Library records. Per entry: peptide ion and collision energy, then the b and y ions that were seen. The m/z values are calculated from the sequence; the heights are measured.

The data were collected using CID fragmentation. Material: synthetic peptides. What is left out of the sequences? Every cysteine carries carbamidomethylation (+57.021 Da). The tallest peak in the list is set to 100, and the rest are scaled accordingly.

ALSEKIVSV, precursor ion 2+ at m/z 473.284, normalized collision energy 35
185.128=25 <b2+>
205.118=31 <y2+>
265.153=1 <b5++>
272.160=4 <b3+>
273.186=1 <y5++>
304.187=6 <y3+>
337.708=1 <y6++>
371.229=1 <b7++>
381.224=12 <y7++>
401.203=9 <b4+>
417.271=2 <y4+>
437.766=4 <y8++>
529.298=2 <b5+>
545.366=7 <y5+>
642.382=11 <b6+>
674.408=7 <y6+>
741.451=54 <b7+>
761.440=100 <y7+>
828.483=21 <b8+>
874.524=1 <y8+>

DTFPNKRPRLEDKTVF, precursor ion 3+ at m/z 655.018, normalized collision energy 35
217.082=2 <b2+>
265.155=6 <y2+>
305.166=1 <y5++>
364.150=1 <b3+>
366.202=1 <y3+>
426.229=1 <y7++>
430.225=1 <b7++>
461.203=1 <b4+>
478.751=4 <b8++>
494.297=5 <y4+>
504.280=1 <y8++>
552.806=14 <y9++>
556.802=7 <b9++>
575.246=1 <b5+>
609.324=6 <y5+>
613.344=2 <b10++>
630.857=4 <y10++>
677.865=20 <b11++>
694.904=3 <y11++>
703.341=1 <b6+>
735.378=40 <b12++>
738.367=1 <y6+>
751.926=2 <y12++>
799.426=100 <b13++>
800.452=36 <y13++>
849.950=16 <b14++>
851.451=6 <y7+>
859.442=3 <b7+>
873.986=13 <y14++>
899.484=34 <b15++>
956.495=1 <b8+>
1007.552=1 <y8+>
1104.605=1 <y9+>
1112.596=1 <b9+>
1225.680=1 <b10+>
1260.706=1 <y10+>
1354.723=1 <b11+>
1469.750=1 <b12+>

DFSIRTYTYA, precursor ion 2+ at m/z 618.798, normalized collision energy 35
253.118=22 <y2+>
263.103=7 <b2+>
310.164=1 <b5++>
350.135=5 <b3+>
354.166=12 <y3+>
387.693=1 <y6++>
442.219=1 <b7++>
444.235=1 <y7++>
463.219=3 <b4+>
487.751=4 <y8++>
492.743=5 <b8++>
517.229=8 <y4+>
561.285=17 <y9++>
574.275=100 <b9++>
720.367=6 <b6+>
774.378=18 <y6+>
883.431=38 <b7+>
887.462=7 <y7+>
974.494=25 <y8+>
984.479=60 <b8+>
1147.542=3 <b9+>

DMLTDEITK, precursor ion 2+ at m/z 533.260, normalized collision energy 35
247.075=46 <b2+>
248.160=6 <y2+>
303.161=1 <y5++>
360.159=26 <b3+>
361.245=5 <y3+>
410.227=8 <y7++>
461.206=11 <b4+>
475.747=3 <y8++>
490.287=4 <y4+>
576.233=2 <b5+>
605.314=20 <y5+>
705.276=2 <b6+>
706.362=97 <y6+>
818.360=5 <b7+>
819.446=100 <y7+>
919.408=7 <b8+>
950.486=1 <y8+>

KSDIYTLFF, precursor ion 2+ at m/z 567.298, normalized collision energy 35
166.086=15 <y1+>
216.134=1 <b2+>
304.158=1 <b5++>
313.155=43 <y2+>
331.161=1 <b3+>
354.682=1 <b6++>
411.224=5 <b7++>
426.239=5 <y3+>
444.245=18 <b4+>
484.758=31 <b8++>
527.286=12 <y4+>
607.309=15 <b5+>
690.350=15 <y5+>
708.356=7 <b6+>
803.434=2 <y6+>
821.440=69 <b7+>
918.461=1 <y7+>
968.509=100 <b8+>
1005.493=1 <y8+>

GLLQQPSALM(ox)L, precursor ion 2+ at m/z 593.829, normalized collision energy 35
171.113=1 <b2+>
279.137=8 <y2+>
284.197=9 <b3+>
392.221=7 <y3+>
412.255=18 <b4+>
463.258=14 <y4+>
540.314=76 <b5+>
550.291=3 <y5+>
637.367=2 <b6+>
647.343=100 <y6+>
724.399=4 <b7+>
775.402=38 <y7+>
795.436=6 <b8+>
903.460=6 <y8+>
908.520=10 <b9+>
1016.544=1 <y9+>
1055.555=3 <b10+>

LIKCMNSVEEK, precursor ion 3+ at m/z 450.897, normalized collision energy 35
147.113=1 <y1+>
178.139=1 <b3++>
203.103=1 <y3++>
227.175=8 <b2+>
252.637=1 <y4++>
258.154=2 <b4++>
276.155=5 <y2+>
296.153=1 <y5++>
323.674=1 <b5++>
353.174=1 <y6++>
355.270=1 <b3+>
380.696=3 <b6++>
405.198=4 <y3+>
418.695=1 <y7++>
424.212=2 <b7++>
473.746=1 <b8++>
498.710=1 <y8++>
504.266=5 <y4+>
515.301=1 <b4+>
538.267=6 <b9++>
562.757=100 <y9++>
591.298=8 <y5+>
602.789=1 <b10++>
619.299=10 <y10++>
646.341=1 <b5+>
705.341=2 <y6+>
760.384=1 <b6+>
836.382=1 <y7+>
847.416=1 <b7+>
946.485=1 <b8+>
996.412=1 <y8+>
1075.527=1 <b9+>